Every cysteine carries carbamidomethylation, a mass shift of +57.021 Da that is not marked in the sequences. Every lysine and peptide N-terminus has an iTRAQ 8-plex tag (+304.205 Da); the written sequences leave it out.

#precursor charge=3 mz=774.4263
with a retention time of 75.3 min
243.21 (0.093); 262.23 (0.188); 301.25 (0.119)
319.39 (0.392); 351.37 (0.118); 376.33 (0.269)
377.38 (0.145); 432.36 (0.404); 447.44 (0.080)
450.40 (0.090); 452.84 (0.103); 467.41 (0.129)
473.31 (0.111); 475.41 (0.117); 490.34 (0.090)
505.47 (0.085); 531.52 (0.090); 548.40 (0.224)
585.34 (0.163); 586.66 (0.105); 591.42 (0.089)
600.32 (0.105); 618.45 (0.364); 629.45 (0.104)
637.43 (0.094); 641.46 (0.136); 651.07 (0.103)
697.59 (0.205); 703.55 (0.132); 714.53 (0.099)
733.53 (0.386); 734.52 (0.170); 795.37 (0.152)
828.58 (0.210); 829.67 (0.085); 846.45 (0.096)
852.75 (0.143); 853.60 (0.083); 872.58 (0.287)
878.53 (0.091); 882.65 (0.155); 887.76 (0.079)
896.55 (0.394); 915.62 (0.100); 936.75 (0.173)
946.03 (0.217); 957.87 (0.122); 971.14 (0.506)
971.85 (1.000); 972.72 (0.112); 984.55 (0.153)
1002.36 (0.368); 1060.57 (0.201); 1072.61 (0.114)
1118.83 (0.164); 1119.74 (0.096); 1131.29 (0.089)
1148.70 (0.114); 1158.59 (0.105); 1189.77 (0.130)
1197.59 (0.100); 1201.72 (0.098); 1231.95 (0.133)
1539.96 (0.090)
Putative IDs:
1. ANTPALVFLDEIDSVLGSR, 0.99
Mods: only the fixed ones
Theoretical neutral mass: 2320.2581 Da
Share of listed intensity explained: 53%
Residues whose order the peaks leave open: P4-L6, D10-E11, S18-R19
Peak assignments:
262.23  y2
319.39  y3
432.36  y4
531.52  y5
618.45  y6
733.53  y7
846.45  y8
376.33  b1
490.34  b2
591.42  b3
872.58  b6
971.85  b7
1118.83  b8
1231.95  b9
795.37  b12^2
852.75  b13^2
1002.36  b16^2
301.25  y3-18
828.58  y8-18
1072.61  y10-18
473.31  b2-17
887.76  b14-17^2
936.75  b15-18^2
734.52  y7 isotope
829.67  y8-18 isotope
972.72  b7 isotope
1119.74  b8 isotope

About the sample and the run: Species of origin: Rattus rattus. Sample conditions: material: INS-1E insulinoma cells; strain: INS-1E. Enzymatic digestion was performed using trypsin. Measured on LTQ Orbitrap Velos (CID). Fragments were measured at unit resolution, so match them within 0.5 m/z.